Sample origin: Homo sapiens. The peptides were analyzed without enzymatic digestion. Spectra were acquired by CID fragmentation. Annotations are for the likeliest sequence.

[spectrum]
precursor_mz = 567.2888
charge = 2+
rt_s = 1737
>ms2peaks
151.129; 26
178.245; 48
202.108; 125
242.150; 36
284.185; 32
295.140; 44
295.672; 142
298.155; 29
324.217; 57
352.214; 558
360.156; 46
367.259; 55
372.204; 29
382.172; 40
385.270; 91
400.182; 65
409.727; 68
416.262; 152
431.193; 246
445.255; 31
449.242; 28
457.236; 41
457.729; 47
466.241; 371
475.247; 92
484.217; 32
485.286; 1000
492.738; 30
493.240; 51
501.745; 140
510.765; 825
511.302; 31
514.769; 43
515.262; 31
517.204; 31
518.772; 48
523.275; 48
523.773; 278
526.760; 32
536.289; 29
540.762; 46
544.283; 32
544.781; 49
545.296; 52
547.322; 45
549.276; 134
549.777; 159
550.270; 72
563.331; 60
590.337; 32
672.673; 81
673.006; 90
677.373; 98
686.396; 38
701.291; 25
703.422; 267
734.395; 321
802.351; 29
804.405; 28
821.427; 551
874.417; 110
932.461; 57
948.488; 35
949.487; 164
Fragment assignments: 416.26 y3; 563.33 y4; 677.37 y5; 734.40 y6; 821.43 y7; 949.49 y8; 475.25 y8++; 523.77 y9++; 400.18 b4; 874.42 b8; 501.75 b9++; 242.15 y2-H2O; 804.41 y7-NH3; 932.46 y8-NH3; 466.24 y8-H2O++; 514.77 y9-H2O++; 515.26 y9-NH3++; 295.14 b3-H2O; 382.17 b4-H2O; 701.29 b7-NH3; 492.74 b9-H2O++; 484.22 int PQSGN
Call: SPQSGNFRQL
Est. probability: 99%
PTMs: none | Formula: C48H76N16O16 | Mass error: +0.5 ppm | Cleavages seen: 9 of 9 | Protein: Polyadenylate-binding protein-interacting protein 1 (PAIP1, Q9H074) | Location: 232-241 | Protein's organism: Homo sapiens | Precursor neutral mass: 1132.563 Da | Stretches of unproven order: none